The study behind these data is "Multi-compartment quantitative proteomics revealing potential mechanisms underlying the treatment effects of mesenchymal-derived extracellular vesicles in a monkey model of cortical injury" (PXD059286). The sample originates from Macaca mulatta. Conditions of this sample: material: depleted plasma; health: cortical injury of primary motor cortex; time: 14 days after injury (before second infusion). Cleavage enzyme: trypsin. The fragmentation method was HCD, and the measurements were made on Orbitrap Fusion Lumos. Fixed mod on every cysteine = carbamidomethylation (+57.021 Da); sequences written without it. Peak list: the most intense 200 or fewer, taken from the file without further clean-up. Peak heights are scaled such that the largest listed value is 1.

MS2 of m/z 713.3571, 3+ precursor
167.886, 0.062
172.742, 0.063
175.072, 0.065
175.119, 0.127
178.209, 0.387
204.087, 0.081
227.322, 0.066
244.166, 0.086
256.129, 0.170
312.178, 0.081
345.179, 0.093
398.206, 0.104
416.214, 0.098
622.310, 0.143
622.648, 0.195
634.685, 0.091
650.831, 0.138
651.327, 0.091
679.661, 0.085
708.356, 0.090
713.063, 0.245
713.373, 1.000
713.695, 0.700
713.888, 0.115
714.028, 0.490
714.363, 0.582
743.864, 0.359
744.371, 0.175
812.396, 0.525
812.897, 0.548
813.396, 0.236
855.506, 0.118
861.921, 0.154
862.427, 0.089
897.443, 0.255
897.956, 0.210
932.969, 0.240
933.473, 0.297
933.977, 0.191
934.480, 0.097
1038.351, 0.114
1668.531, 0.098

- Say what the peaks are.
  175.07	b2
175.12	y1
256.13	b3-18
312.18	y2
345.18	b4
398.21	b5-18
416.21	b5
622.31	y16^3+
622.65	y16^3+ 13C
650.83	y11^2+
651.33	y11^2+ 13C
743.86	y12^2+
744.37	y12^2+ 13C
812.40	y13^2+
812.90	y13^2+ 13C
813.40	y13^2+ 13C2
861.92	y14^2+
862.43	y14^2+ 13C
897.44	y15^2+
932.97	y16^2+
933.47	y16^2+ 13C
933.98	y16^2+ 13C2
934.48	y16^2+ 13C3

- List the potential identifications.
    SSVAAVHWMEGSVVTREHR, high